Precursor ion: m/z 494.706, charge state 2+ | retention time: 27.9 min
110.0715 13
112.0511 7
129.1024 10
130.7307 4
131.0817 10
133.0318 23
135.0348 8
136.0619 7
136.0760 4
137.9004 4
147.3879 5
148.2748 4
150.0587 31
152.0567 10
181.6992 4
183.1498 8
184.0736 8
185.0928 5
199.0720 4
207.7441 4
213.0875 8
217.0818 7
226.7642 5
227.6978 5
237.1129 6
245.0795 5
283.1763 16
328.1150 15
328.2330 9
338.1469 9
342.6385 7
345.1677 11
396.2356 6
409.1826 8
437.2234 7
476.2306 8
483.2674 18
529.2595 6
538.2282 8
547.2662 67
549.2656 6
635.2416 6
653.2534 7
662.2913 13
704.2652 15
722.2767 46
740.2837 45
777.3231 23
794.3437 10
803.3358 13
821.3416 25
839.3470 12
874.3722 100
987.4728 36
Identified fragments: 150.0587 is y1, 338.1469 is b3, 409.1826 is b4, 538.2282 is b5, 653.2534 is b6, 740.2837 is b7, 839.3470 is b8, 635.2416 is b6-18, 722.2767 is b7-18, 821.3416 is b8-18, 110.0715 is immonium H
Putative peptide: EAHAEDSVM
Confidence: firm
Could also be: n/a
Elemental formula: C39H61N11O17S; Calculated monoisotopic mass: 987.3968 Da; Share of listed intensity explained: 28%; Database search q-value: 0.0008; Measured neutral mass: 987.397 Da; Residues the ladder does not order: E1-H3

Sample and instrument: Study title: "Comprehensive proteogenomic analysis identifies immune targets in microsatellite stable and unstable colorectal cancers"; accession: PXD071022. Organism of origin: Homo sapiens. Recorded for this sample: material: primary tumor tissue (rectum); clinical group: rectum adenocarcinoma; extract: HLA class I peptides (W6/32 immunoprecipitation). Enzyme: none (no digestion step). The peptides were measured on Orbitrap Ascend.